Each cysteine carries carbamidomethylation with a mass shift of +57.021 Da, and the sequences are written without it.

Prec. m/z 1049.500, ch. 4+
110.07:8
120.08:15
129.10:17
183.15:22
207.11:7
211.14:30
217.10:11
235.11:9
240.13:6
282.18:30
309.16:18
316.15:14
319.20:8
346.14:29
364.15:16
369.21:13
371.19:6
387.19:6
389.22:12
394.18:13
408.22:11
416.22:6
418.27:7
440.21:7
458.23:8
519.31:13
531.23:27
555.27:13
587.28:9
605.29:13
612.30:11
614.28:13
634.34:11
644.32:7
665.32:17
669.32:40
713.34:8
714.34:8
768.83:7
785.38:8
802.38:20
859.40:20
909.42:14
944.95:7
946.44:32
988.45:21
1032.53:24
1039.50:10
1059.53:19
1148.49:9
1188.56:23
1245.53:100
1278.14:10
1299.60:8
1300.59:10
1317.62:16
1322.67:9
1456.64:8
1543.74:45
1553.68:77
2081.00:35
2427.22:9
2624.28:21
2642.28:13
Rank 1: FSEVAAVSEKPIFQESPSHLLEESPPNPCSEQLHCSK
Confidence: 90%
Mods: only the fixed ones
Elemental formula: C182H280N48O62S2
Intensity explained: 50%
Neutral mass: 4193.971 Da
Order taken from the database: F1-S2, V4-A6, V7-E23, P26-N27, S30-Q32, C35-K37
Peak assignments: [(1245.53, "y10"), (1553.68, "y13"), (211.14, "internal PI"), (346.14, "b3-H2O"), (531.23, "y4"), (183.15, "internal PI-CO"), (988.45, "y8"), (2624.28, "b24-H2O"), (309.16, "internal PPN"), (129.10, "y1-H2O"), (364.15, "b3"), (120.08, "immonium F"), (394.18, "y3"), (605.29, "b6"), (2642.28, "b24"), (389.22, "internal IFQ"), (217.10, "b2-H2O"), (1278.14, "b23^2+"), (1148.49, "y9"), (587.28, "b6-H2O"), (235.11, "b2"), (1456.64, "y12"), (458.23, "internal SEQL"), (110.07, "immonium H"), (644.32, "y5"), (207.11, "a2"), (768.83, "y13-NH3^2+"), (371.19, "internal EQL"), (387.19, "internal SEVA")]

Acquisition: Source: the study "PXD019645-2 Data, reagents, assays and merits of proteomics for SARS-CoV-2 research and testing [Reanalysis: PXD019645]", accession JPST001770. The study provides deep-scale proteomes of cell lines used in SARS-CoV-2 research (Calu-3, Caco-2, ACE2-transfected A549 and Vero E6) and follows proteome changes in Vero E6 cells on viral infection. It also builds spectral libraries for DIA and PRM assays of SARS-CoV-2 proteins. The enzyme used for digestion was trypsin. The spectra were recorded on Orbitrap Fusion Lumos.